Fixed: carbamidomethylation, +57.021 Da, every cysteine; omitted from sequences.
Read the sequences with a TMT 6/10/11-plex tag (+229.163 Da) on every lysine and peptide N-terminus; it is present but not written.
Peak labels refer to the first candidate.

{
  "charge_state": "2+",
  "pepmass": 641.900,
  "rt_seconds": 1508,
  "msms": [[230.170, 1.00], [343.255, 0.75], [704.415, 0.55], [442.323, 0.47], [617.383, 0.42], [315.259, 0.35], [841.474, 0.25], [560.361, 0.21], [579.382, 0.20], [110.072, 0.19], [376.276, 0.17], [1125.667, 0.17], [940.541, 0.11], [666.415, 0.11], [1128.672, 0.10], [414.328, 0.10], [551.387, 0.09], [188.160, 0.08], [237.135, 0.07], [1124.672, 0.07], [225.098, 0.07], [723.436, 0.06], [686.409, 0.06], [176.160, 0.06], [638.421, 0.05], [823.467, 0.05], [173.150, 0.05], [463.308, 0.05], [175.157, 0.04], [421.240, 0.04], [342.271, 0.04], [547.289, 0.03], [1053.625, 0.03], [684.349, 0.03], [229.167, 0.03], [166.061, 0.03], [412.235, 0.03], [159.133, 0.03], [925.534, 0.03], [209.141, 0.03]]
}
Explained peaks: y1 +K (376.28) | y2 +S (463.31) | y3 +P (560.36) | y4 +G (617.38) | y5 +S (704.42) | y6 +H (841.47) | y6²⁺ (421.24) | y7 +V (940.54) | b1 +L (343.26) | b2 +V (442.32) | b3 +H (579.38) | b4 +S (666.42) | b5 +G (723.44) | y5-H2O (686.41) | y6-H2O (823.47) | y6-H2O²⁺ (412.24) | a1 (315.26) | a2 (414.33) | a3 (551.39) | a4 (638.42) | internal VH-CO (209.14) | internal HS (225.10) | internal VH (237.14) | imm H (110.07) | cleaved tag (230.17)
Top candidate: LVHSGPSK (prob. 0.99)
Calculated monoisotopic mass: 1281.7811 Da; Share of listed intensity explained: 87%; Cleavages seen: 7 of 7; Protein: Alpha-1-syntrophin (Snta1, Q61234); Observed mass: 1281.785 Da; Order not fixed by the main ion series: none

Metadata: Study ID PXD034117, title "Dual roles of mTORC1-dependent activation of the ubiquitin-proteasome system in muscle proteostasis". Source organism: Mus musculus. Experimental condition: material: skeletal muscle. Enzyme: trypsin. The experiment used Q Exactive HF as its mass spectrometer.